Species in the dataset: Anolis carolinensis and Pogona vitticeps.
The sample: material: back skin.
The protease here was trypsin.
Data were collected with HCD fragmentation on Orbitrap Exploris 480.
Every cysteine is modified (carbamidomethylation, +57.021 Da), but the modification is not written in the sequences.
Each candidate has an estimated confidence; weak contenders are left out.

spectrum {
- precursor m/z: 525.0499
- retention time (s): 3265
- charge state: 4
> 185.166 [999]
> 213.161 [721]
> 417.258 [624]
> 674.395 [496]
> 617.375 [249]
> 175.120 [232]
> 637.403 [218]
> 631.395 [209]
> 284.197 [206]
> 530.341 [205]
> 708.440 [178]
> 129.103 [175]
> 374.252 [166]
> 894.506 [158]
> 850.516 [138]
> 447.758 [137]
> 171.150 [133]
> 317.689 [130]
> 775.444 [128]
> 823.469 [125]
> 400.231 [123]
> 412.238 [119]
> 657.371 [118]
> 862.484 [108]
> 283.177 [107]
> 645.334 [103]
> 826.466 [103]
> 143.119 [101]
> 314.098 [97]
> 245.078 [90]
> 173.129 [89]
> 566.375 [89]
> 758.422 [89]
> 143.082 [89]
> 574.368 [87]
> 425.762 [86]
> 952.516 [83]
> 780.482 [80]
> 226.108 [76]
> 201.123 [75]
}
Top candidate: IVAPGKGILAADESTGSIAK(+43.01)R
P(correct): 0.90
Molecular formula: C90H157N27O30 | Explained intensity: 64% | Measured neutral mass: 2096.170 Da
Fragment ions:
* 175.120 = y1
* 417.258 = y3
* 530.341 = y4
* 617.375 = y5
* 674.395 = y6
* 775.444 = y7
* 862.484 = y8
* 213.161 = b2
* 284.197 = b3
* 566.375 = b6
* 400.231 = y3-NH3
* 657.371 = y6-NH3
* 758.422 = y7-NH3
* 185.166 = a2
* 143.082 = internal AA
* 173.129 = internal SI-CO
* 201.123 = internal SI
* 245.078 = internal DE
* 283.177 = internal PGK